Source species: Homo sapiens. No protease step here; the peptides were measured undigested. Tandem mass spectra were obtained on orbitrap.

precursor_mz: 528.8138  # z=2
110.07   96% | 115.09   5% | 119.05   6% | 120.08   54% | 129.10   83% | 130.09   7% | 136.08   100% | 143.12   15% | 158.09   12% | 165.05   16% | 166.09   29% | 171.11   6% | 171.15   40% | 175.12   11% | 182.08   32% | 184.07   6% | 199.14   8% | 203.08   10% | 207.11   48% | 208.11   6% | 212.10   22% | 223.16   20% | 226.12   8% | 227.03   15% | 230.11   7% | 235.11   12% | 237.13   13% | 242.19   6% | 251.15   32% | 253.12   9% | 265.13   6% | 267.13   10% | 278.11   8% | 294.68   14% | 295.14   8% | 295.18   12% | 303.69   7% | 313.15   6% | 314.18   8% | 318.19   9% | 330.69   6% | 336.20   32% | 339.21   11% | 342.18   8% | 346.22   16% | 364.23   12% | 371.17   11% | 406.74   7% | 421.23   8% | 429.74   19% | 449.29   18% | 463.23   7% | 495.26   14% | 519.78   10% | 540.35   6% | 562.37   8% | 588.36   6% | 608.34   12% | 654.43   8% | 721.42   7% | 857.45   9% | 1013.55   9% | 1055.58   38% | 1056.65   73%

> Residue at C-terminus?
Y (tyrosine).

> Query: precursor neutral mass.
The calculation (m/z − 1.00728) × 2 returns 1055.613 Da.

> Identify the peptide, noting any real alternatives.
1. VVHLIKNAY [0.99]

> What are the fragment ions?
[(110.07, "Imm-H"), (136.08, "Imm-Y"), (171.15, "a2+"), (182.08, "y1+"), (199.14, "b2+"), (235.11, "y2-H2O+"), (253.12, "y2+"), (314.18, "internal KNA"), (318.19, "b3-H2O+"), (336.20, "b3+"), (364.23, "internal HLI"), (421.23, "y7-NH3++"), (429.74, "y7++"), (449.29, "b4+"), (495.26, "y4+"), (562.37, "b5+"), (608.34, "y5+"), (721.42, "y6+")]

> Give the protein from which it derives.
Integrin beta-2 (ITGB2, P05107), residues 352 to 360.